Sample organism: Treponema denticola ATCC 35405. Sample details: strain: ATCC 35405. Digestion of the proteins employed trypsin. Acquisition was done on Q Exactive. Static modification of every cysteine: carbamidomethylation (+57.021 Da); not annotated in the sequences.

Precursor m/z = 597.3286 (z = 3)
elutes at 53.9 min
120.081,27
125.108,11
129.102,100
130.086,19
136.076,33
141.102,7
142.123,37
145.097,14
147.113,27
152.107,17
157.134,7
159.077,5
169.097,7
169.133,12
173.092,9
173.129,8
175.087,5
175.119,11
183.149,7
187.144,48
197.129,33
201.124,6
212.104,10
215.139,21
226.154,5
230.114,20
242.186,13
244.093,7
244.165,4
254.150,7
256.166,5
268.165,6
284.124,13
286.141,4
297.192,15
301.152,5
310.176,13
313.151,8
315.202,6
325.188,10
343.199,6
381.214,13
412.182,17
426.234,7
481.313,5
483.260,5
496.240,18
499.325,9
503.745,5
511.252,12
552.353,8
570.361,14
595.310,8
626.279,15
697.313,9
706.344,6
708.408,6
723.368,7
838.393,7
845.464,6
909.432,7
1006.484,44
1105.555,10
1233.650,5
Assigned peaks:
y1 +K: 147.113
y2 +Y: 310.176
y3 +A: 381.214
y4 +D: 496.240
y5 +V: 595.310
y6 +Q: 723.368
y7 +D: 838.393
y8 +A: 909.432
y9 +P: 1006.484
y9 2+: 503.745
y10 +V: 1105.555
y11 +K: 1233.650
b2 +LT: 215.139
b4 +AG: 343.199
y1-H2O: 129.102
y1-NH3: 130.086
y6-NH3: 706.344
b2-H2O: 197.129
b3-H2O: 268.165
b4-H2O: 325.188
b5-H2O: 426.234
a2: 187.144
a4: 315.202
int(PA-CO): 141.102
int(TA-CO): 145.097
int(GT): 159.077
int(PA): 169.097
int(TA): 173.092
int(TAG-H2O): 212.104
int(TAG): 230.114
int(IK): 242.186
int(DQ): 244.093
int(PAD): 284.124
int(VDA): 286.141
int(PADQ): 412.182
int(PADQV): 511.252
int(PADQVD): 626.279
imm. Y: 136.076
Top hit: LTAGTIKVPADQVDAYK (99%)
Modifications: none | Theoretical neutral mass: 1788.9622 Da | Precursor error: +1.0 ppm | Matched intensity: 71% | Cleavages seen: 13 of 16 | Protein: Surface antigen, putative (TDE_2735, Q73J41) | Measured neutral mass: 1788.964 Da